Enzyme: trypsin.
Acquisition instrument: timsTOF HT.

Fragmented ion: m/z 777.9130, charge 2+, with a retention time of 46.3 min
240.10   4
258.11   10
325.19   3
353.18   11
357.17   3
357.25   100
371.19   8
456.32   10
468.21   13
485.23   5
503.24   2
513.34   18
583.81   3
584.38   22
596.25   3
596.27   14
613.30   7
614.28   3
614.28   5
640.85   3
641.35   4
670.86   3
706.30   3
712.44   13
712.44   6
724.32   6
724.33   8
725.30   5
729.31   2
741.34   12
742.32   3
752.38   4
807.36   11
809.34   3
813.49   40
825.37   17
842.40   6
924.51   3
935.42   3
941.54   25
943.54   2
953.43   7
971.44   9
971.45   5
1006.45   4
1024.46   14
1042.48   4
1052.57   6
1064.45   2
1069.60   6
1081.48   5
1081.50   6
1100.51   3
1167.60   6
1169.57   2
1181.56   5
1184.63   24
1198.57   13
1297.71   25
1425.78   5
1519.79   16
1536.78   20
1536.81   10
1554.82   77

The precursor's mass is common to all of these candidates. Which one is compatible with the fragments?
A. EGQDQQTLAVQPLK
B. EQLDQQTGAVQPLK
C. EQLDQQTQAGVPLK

Answer: C

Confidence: confident, 99%
Fragment assignments:
- 240.10: b2-H2O+
- 258.11: b2+
- 325.19: internal AGVP
- 353.18: b3-H2O+
- 357.25: y3+
- 371.19: b3+
- 456.32: y4+
- 468.21: b4-H2O+
- 485.23: internal QLDQ
- 513.34: y5+
- 583.81: y11-H2O++
- 584.38: y6+
- 596.27: b5-H2O+
- 614.28: b5+
- 640.85: y12-NH3++
- 641.35: y12-NH3++ 13C
- 712.44: y7+
- 724.33: b6-H2O+
- 725.30: b6-NH3+
- 813.49: y8+
- 825.37: b7-H2O+
- 924.51: y9-NH3+
- 941.54: y9+
- 953.43: b8-H2O+
- 971.44: b8+
- 1024.46: b9-H2O+
- 1042.48: b9+
- 1052.57: y10-NH3+
- 1069.60: y10+
- 1081.48: b10-H2O+
- 1167.60: y11-NH3+
- 1181.56: b11-NH3+
- 1184.63: y11+
- 1198.57: b11+
- 1297.71: y12+
- 1425.78: y13+
- 1554.82: precursor+